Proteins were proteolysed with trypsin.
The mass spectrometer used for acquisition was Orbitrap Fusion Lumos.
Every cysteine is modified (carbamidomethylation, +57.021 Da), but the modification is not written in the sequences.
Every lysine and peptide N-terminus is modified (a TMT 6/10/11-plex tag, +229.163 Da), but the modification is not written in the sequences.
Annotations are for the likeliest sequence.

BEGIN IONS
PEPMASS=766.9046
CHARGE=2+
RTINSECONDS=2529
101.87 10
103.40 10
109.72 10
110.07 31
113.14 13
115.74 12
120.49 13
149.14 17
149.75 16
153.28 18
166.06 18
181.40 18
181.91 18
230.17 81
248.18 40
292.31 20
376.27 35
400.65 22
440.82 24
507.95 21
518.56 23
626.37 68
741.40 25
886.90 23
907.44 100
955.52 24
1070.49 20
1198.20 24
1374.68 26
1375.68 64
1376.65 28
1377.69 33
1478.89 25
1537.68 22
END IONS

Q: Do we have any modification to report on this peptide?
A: Yes. Modification list: deamidation on N6.

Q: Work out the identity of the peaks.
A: 230.17 = tag ion, 376.27 = y1, 626.37 = y3, 741.40 = y4, 907.44 = b6, 955.52 = y6, 1070.49 = b7

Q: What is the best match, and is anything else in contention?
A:
1. STCTIN[Deamidated]YSK | very high, 99%

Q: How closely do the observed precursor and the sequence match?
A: A theoretical m/z of 766.9052 puts the error at -0.7 ppm.

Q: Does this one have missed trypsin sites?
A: None were missed.

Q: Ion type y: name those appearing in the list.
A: y1, y3, y4 and y6.